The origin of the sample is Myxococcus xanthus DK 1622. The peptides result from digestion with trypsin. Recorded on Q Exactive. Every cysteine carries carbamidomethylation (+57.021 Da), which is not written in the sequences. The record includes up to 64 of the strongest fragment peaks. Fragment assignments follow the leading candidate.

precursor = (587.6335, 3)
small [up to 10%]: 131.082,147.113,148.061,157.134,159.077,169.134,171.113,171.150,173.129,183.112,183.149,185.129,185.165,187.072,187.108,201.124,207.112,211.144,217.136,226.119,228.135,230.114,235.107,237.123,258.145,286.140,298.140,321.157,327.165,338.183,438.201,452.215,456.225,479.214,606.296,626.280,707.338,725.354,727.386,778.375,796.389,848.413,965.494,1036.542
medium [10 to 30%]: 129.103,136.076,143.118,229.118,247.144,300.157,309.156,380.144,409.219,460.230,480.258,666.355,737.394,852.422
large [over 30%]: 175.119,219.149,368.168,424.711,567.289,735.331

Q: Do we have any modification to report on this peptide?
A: No, none.

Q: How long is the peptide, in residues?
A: Peptide length = 16 residues.

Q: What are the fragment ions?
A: 131.082 (int SA-28), 136.076 (imm Y), 143.118 (int VA-28), 157.134 (int AL-28), 159.077 (int SA), 171.113 (int VA), 173.129 (int VT-28), 175.119 (y1), 183.112 (int VT-18), 185.129 (int AL), 187.072 (int DA), 187.108 (int VS), 201.124 (int VT), 207.112 (int AY-28), 219.149 (a2), 229.118 (int LD), 230.114 (int SAA), 235.107 (int AY), 247.144 (b2), 258.145 (int AVS), 286.140 (int DVA), 300.157 (int ALD), 321.157 (y2-17), 338.183 (y2), 380.144 (int TYD), 409.219 (y3), 479.214 (int VTYD), 480.258 (y4), 567.289 (y5), 626.280 (b5), 666.355 (y6), 707.338 (b6-18), 725.354 (b6), 737.394 (y7), 778.375 (b7-18), 796.389 (b7), 852.422 (y8), 1036.542 (y10)

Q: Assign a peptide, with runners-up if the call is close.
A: FVTYDVALDAVSAAYR
Assignment confidence: 0.99
Close rivals: none found